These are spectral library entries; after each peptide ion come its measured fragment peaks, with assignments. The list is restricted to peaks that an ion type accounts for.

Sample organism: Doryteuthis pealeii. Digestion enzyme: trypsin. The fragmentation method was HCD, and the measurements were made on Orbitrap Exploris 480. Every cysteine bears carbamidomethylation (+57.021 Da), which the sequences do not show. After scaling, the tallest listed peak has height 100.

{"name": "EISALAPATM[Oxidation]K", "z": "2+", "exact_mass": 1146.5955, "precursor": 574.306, "ms2": [[129.102, 4, "y1-H2O"], [130.086, 2, "y1-NH3"], [131.082, 5, "SA-CO internal"], [141.102, 3, "AP-CO internal"], [147.113, 3, "y1"], [157.134, 4, "AL-CO internal"], [159.076, 8, "SA internal"], [169.097, 5, "AP internal"], [185.129, 5, "AL internal"], [215.139, 100, "a2"], [225.123, 10, "b2-H2O"], [230.150, 3, "y2-CH4SO"], [243.134, 15, "b2"], [249.091, 2, "TM[Oxidation] internal"], [252.134, 2, "PAT-H2O internal"], [254.150, 4, "ISA-H2O internal"], [270.145, 6, "PAT internal"], [272.161, 12, "ISA internal"], [282.146, 9, "y5(2+)"], [294.146, 23, "y2"], [312.155, 25, "b3-H2O"], [330.166, 3, "b3"], [331.198, 8, "y3-CH4SO"], [341.182, 2, "APAT internal"], [343.198, 4, "SALA internal"], [377.185, 2, "y3-H2O"], [383.192, 23, "b4-H2O"], [395.196, 13, "y3"], [401.203, 5, "b4"], [402.234, 3, "y4-CH4SO"], [417.180, 4, "PATM[Oxidation] internal"], [466.233, 4, "y4"], [496.277, 3, "b5-H2O"], [499.288, 50, "y5-CH4SO"], [545.276, 8, "y5-H2O"], [563.286, 71, "y5"], [570.325, 25, "y6-CH4SO"], [616.312, 6, "y6-H2O"], [634.323, 32, "y6"], [683.409, 9, "y7-CH4SO"], [747.406, 12, "y7"], [754.447, 6, "y8-CH4SO"], [818.443, 5, "y8"], [841.477, 22, "y9-CH4SO"], [905.475, 18, "y9"]]}
ID confidence: very strong